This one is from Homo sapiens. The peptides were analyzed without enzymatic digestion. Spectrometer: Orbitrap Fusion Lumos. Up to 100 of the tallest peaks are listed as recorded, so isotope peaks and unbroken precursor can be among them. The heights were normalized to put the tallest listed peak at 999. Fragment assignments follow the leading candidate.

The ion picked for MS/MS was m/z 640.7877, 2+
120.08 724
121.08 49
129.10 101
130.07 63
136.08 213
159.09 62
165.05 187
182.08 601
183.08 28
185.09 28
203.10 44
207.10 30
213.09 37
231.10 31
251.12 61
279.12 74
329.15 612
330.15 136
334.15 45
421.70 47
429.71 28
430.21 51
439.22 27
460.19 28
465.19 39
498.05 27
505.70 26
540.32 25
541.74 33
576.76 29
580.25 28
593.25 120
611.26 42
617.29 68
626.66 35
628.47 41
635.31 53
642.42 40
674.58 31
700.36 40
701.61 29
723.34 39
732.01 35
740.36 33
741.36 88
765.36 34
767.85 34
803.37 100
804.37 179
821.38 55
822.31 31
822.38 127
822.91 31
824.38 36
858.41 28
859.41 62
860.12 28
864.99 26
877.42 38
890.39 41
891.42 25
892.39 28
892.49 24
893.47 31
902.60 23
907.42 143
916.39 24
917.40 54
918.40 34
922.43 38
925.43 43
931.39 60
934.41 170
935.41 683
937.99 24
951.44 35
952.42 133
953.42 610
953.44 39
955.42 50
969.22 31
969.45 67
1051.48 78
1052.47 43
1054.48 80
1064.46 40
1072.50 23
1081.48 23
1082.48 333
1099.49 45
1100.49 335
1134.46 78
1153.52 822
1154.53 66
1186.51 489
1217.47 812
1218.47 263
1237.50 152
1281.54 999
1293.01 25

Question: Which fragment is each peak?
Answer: 182.08 y1, 329.15 y2, 460.19 y3, 231.10 b2, 635.31 b5, 821.38 b6, 952.42 b7, 1099.49 b8, 213.09 b2-H2O, 617.29 b5-H2O, 803.37 b6-H2O, 934.41 b7-H2O, 1081.48 b8-H2O, 541.74 b8-NH3^2+, 203.10 a2, 465.19 internal FWM, 120.08 Imm-F, 136.08 Imm-Y, 159.09 Imm-W, 121.08 Imm-F 13C, 183.08 y1 13C, 330.15 y2 13C

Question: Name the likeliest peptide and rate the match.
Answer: ETEKFWMFY [0.98]

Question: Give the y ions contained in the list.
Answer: y1, y2 and y3.

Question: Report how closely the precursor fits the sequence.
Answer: By calculation the m/z is 640.7864, which means an error of +2.0 ppm.